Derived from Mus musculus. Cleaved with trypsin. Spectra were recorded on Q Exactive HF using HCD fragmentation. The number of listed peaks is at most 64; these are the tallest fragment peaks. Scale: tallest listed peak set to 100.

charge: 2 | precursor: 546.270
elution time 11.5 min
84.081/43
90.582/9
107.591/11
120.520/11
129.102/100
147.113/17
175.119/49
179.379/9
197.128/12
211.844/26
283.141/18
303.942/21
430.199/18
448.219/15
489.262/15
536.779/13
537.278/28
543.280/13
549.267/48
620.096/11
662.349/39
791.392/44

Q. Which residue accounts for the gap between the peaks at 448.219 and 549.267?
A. The spacing comes out at 101.048. That corresponds to threonine (T), residue mass 101.048.

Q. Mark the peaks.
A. 175.119: y1 +R; 448.219: y4 +ASD; 549.267: y5 +T; 662.349: y6 +L; 791.392: y7 +E; 430.199: b4; 543.280: b5 +L; 283.141: b3-H2O; 84.081: immonium K-NH3

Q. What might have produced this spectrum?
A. DGKELTASDR
Reliability: confident
Next best: none

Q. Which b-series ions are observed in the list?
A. b4 and b5.

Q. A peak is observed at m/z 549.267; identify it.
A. m/z 549.267 is y5: the last 5 residues (TASDR), charge 1+.